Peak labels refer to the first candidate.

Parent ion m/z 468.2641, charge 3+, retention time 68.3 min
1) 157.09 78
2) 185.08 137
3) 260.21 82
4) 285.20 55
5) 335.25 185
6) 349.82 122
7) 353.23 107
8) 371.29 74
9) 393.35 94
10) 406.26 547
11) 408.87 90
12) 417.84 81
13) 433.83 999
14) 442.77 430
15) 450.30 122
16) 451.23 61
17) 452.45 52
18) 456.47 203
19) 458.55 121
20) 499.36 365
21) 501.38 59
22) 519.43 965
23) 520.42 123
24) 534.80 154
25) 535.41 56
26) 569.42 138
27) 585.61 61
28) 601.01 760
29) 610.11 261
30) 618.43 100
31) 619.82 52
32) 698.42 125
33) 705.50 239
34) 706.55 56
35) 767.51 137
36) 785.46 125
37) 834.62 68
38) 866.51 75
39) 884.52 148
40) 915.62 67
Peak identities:
335.25 → y(3) +TSK
406.26 → y(4) +A
519.43 → y(5) +L
260.21 → y(5)++
618.43 → y(6) +V
705.50 → y(7) +S
834.62 → y(8) +E
417.84 → y(8)++
610.11 → y(12)++
185.08 → b(2) +AL
371.29 → b(4) +DA
569.42 → b(6) +VV
285.20 → b(6)++
698.42 → b(7) +E
349.82 → b(7)++
785.46 → b(8) +S
393.35 → b(8)++
884.52 → b(9) +V
442.77 → b(9)++
499.36 → b(10)++ +L
534.80 → b(11)++ +A
585.61 → b(12)++ +T
501.38 → y(5)-H2O
408.87 → y(8)-H2O++
915.62 → y(9)-H2O
458.55 → y(9)-H2O++
601.01 → y(12)-H2O++
866.51 → b(9)-H2O
433.83 → b(9)-H2O++
619.82 → b(13)-H2O++
157.09 → a(2)
353.23 → y(7)++ or b(4)-H2O
520.42 → y(5) isotope
706.55 → y(7) isotope
Leading candidate: ALDAVVESVLATSK
Match confidence: 99%
Modified residues: none
Theoretical neutral mass: 1401.7715 Da
Mass error: -0.7 ppm
Cleavages seen: 9 of 13
Precursor neutral mass: 1401.770 Da

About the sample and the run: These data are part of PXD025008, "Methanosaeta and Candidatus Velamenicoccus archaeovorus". Digestion of the proteins employed trypsin. Fragmentation: CID; instrument: LTQ Orbitrap Velos. Fragment masses are of low resolution, good to about 0.5 m/z.